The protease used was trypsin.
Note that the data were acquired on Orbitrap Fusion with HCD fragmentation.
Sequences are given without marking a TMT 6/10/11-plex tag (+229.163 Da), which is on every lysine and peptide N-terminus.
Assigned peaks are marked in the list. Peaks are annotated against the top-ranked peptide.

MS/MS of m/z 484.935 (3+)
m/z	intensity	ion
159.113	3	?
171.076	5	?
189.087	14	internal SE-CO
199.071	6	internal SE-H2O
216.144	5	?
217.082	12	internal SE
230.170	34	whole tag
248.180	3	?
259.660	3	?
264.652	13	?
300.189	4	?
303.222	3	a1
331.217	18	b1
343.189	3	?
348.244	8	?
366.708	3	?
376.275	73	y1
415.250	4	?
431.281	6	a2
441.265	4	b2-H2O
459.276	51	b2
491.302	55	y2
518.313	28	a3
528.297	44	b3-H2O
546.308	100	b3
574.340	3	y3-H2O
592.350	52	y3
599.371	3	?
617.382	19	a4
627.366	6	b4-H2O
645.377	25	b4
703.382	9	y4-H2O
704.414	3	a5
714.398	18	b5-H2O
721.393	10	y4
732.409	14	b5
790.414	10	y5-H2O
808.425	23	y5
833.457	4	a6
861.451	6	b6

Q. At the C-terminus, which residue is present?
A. K (lysine).

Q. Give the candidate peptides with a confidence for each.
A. TQSVSETDK
Match confidence: 0.99

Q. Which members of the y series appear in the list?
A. y1, y2, y3, y4 and y5.

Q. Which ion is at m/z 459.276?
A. m/z 459.276 is assigned as b2, that is, the first 2 residues (TQ), charge 1+.

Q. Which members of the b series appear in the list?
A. b1, b2, b3, b4, b5 and b6.

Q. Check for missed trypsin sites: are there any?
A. Missed cleavages: none.